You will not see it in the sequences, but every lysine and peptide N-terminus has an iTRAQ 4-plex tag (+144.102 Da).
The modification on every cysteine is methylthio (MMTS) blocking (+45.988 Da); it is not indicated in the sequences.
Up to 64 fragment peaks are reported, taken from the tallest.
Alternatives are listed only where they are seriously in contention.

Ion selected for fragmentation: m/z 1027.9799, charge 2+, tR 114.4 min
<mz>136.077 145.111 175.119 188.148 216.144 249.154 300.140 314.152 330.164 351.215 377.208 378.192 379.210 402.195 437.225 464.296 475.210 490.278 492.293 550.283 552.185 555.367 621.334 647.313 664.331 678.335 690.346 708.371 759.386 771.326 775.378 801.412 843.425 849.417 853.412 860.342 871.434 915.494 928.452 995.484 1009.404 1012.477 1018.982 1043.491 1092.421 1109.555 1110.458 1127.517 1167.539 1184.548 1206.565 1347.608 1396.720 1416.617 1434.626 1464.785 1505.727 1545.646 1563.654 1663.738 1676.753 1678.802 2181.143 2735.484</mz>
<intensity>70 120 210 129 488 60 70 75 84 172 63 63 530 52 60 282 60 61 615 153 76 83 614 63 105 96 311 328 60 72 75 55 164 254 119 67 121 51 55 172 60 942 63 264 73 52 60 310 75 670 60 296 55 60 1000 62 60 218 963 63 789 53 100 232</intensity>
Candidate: AYLESYGDYGQNLFDR (99%)
Modified residues: only the fixed ones
Error: -2.5 ppm
Explained intensity: 80%
Bond coverage: 11 of 15
Neutral mass: 2053.945 Da
Order not fixed by the main ion series: G10-Q11, N12-D15
Peaks accounted for: 175.119 = y_1+ +R; 664.331 = y_5+; 849.417 = y_7+ +GQ; 1012.477 = y_8+ +Y; 1127.517 = y_9+ +D; 1184.548 = y_10+ +G; 1347.608 = y_11+ +Y; 1434.626 = y_12+ +S; 1563.654 = y_13+ +E; 1676.753 = y_14+ +L; 216.144 = b_1+ +A; 379.210 = b_2+ +Y; 492.293 = b_3+ +L; 621.334 = b_4+ +E; 708.371 = b_5+ +S; 871.434 = b_6+ +Y; 928.452 = b_7+ +G; 1043.491 = b_8+ +D; 1206.565 = b_9+ +Y; 647.313 = y_5-NH3+; 775.378 = y_6-NH3+; 1416.617 = y_12-H2O+; 1545.646 = y_13-H2O+; 690.346 = b_5-H2O+; 853.412 = b_6-H2O+; 188.148 = a_1+; 351.215 = a_2+; 464.296 = a_3+; 1018.982 = precursor-H2O++; 330.164 = internal-LES; 136.077 = Imm-Y; 145.111 = intact tag

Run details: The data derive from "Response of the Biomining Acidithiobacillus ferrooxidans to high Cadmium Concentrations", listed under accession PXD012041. organism=Acidithiobacillus ferrooxidans ATCC 53993. The sample: strain: ATCC 53993; material: cells; itraq mix: control (114), adapted to 100 mM CdSO4 (115), 60 min shock in 75 mM CdSO4 (116). Digestion of the proteins employed trypsin. What were the spectra measured on? TripleTOF 5600.